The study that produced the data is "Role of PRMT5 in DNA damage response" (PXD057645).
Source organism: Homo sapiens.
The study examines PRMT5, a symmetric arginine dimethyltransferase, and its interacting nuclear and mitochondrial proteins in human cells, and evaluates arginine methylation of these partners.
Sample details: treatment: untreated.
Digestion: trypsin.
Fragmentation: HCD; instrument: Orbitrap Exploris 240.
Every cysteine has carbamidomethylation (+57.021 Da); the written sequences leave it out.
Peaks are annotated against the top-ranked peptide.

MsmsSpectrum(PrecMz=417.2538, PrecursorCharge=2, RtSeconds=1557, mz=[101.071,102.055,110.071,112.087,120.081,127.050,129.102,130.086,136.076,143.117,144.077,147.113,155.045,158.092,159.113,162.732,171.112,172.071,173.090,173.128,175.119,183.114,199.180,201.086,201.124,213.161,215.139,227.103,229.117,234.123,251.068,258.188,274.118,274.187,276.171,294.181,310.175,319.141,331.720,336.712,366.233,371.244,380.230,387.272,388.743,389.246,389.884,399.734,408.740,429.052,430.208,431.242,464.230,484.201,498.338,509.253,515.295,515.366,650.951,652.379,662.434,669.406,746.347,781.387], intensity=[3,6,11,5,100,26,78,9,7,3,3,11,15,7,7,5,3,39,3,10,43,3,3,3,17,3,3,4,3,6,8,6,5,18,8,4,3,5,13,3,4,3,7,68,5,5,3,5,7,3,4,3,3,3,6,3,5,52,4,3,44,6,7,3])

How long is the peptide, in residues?
Its length is 7 residues.

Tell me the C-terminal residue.
Arginine (R).

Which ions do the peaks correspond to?
175.119 (y1 +R), 274.187 (y2 +V), 387.272 (y3 +L), 515.366 (y4 +K), 258.188 (y4 2+), 662.434 (y5 +F), 331.720 (y5 2+), 388.743 (y6 2+ +N), 172.071 (b2 +GN), 319.141 (b3 +F), 158.092 (y1-NH3), 498.338 (y4-NH3), 380.230 (y6-NH3 2+), 155.045 (b2-NH3), 430.208 (b4-NH3), 144.077 (a2), 408.740 (precursor-NH3 2+), 213.161 (LV internal), 276.171 (FK internal), 112.087 (imm(R-NH3)), 120.081 (imm(F)), 389.246 (y6 2+ isotope)

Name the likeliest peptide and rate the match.
1. GNFKLVR	0.99

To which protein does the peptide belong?
Eukaryotic translation initiation factor 2 subunit 3 (EIF2S3, P41091), residues 122 to 128.

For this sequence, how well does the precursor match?
The m/z calculates to 417.2532, so the error is +1.3 ppm.